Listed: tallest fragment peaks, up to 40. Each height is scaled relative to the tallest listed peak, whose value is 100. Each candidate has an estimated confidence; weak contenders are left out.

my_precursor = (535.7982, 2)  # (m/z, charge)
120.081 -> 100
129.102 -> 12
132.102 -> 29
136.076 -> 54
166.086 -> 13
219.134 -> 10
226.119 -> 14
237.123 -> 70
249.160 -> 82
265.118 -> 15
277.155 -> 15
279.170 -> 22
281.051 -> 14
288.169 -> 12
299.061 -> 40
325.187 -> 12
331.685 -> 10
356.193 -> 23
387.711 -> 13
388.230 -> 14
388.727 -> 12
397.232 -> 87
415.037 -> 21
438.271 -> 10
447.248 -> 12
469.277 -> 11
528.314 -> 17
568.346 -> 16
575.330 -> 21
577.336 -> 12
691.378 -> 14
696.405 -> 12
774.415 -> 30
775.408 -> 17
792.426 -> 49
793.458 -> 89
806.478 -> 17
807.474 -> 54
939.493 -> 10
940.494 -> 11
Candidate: TYKALNTFI
Match confidence: 99%
PTMs: none
Molecular formula: C51H79N11O14
Calculated monoisotopic mass: 1069.5808 Da
Bond coverage: 5 of 8
Species: Homo sapiens
Stretches of unproven order: T1-Y2, K3-L5
Ions assigned: imm. F 120.08; y1 132.10; imm. Y 136.08; a2 237.12; b2 265.12; y2 279.17; b7-H2O++ 387.71; b5 577.34; b6 691.38; b7-H2O 774.42; b7 792.43; y7 806.48; b8 939.49; b8 M+1 940.49
Another precursor seems to contribute: IYPQVLHSL (2+, m/z 535.31): y2 219.13; b2 277.16; y3 356.19; y4 469.28; y5 568.35; y6 696.41; y7 793.46

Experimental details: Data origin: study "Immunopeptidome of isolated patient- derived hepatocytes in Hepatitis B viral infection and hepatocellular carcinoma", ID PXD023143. Sampled organism(s): Homo sapiens. Sample conditions: extract: HLA-I bound peptides (immunoprecipitation). Digestion protocol: none (no protease). Fragmentation: HCD; instrument: Orbitrap Fusion Lumos.